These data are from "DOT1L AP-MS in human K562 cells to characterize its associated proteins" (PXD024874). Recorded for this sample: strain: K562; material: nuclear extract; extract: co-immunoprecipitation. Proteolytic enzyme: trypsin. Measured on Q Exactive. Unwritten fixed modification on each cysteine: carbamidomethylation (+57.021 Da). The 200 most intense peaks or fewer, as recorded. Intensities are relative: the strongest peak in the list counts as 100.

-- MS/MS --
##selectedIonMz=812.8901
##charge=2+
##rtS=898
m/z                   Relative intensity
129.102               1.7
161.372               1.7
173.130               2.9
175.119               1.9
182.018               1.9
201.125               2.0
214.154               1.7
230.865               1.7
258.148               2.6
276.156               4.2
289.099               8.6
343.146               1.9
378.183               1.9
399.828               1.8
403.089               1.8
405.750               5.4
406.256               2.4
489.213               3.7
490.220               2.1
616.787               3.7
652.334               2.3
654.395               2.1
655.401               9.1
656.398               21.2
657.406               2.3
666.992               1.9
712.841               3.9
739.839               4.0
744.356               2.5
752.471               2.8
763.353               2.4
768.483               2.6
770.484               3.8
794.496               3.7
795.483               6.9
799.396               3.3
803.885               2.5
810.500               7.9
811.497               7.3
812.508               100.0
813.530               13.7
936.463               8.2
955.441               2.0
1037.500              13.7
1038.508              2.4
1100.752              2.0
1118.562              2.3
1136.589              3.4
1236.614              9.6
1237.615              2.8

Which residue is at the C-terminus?
K, lysine.

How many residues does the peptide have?
14 residues long.

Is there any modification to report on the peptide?
No reportable modification.

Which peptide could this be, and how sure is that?
VTCQVTHEGHTVEK
Est. probability: 0.99
Other candidates: n/a

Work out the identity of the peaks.
y(2) +EK = 276.156 | y(7) = 799.396 | y(8) +H = 936.463 | y(9) +T = 1037.500 | y(10) +V = 1136.589 | y(12)++ +CQ = 712.841 | y(13)++ +T = 763.353 | b(2) +VT = 201.125 | b(4) +CQ = 489.213 | b(8) = 955.441 | b(13)++ = 739.839 | y(1)-H2O = 129.102 | y(2)-H2O = 258.148 | y(6)-H2O = 652.334 | y(10)-H2O = 1118.562 | b(3)-H2O = 343.146 | b(11)-H2O++ = 616.787 | a(2) = 173.130 | parent-H2O++ = 803.885 | b(4) isotope = 490.220 | y(9) isotope = 1038.508

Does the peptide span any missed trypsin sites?
Count: 0.

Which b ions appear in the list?
b2, b4, b8 and b13.

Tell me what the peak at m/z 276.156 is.
The ion at m/z 276.156 is y(2), corresponding to the last 2 residues (EK), charge 1+.

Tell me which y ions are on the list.
y2, y7, y8, y9, y10, y12 and y13.